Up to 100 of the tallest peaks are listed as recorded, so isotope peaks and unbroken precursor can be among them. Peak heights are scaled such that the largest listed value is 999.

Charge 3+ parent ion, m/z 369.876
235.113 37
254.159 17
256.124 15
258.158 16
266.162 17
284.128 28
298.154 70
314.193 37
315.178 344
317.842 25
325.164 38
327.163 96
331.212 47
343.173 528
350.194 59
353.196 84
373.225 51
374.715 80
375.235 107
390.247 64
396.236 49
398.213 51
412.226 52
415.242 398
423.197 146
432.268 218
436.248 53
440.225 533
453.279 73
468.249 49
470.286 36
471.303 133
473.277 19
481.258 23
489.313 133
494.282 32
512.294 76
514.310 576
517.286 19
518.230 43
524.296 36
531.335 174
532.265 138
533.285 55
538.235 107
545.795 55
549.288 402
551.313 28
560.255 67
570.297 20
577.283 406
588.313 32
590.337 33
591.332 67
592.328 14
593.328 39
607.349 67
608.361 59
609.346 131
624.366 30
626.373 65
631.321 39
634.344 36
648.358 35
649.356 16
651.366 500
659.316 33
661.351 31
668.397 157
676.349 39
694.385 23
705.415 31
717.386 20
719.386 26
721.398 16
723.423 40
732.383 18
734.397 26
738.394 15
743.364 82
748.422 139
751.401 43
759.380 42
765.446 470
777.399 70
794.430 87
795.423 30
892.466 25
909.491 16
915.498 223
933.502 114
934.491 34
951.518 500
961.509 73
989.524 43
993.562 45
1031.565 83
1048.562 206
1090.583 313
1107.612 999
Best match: RGEPHVTRR (secure)
Modifications: none | Theoretical neutral mass: 1106.6057 Da | Explained intensity: 66% | Neutral mass: 1106.606 Da
Peak labels: 432.27 y3 +TRR | 531.34 y4 +V | 668.40 y5 +H | 765.45 y6 +P | 951.52 y8 +GE | 317.84 y8^3 | 343.17 b3 +RGE | 440.23 b4 +P | 577.28 b5 +H | 676.35 b6 +V | 777.40 b7 +T | 933.50 b8 +R | 314.19 y2-17 | 415.24 y3-17 | 514.31 y4-17 | 651.37 y5-17 | 748.42 y6-17 | 374.72 y6-17^2 | 934.49 y8-17 | 325.16 b3-18 | 423.20 b4-17 | 560.26 b5-17 | 915.50 b8-18 | 315.18 a3 | 549.29 a5 | 648.36 a6 | 1107.61 parent | 258.16 internal TR | 494.28 internal HVTR | 591.33 internal PHVTR | 649.36 a6 M+1

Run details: Biological source: Mus musculus. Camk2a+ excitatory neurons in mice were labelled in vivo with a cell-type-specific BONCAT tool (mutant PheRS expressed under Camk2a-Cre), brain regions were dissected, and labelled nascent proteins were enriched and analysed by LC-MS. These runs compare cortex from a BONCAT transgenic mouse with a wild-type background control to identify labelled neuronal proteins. The sample: extract: BONCAT-labelled protein enrichment (DBCO beads). The protease here was trypsin. Acquisition was done on timsTOF Pro.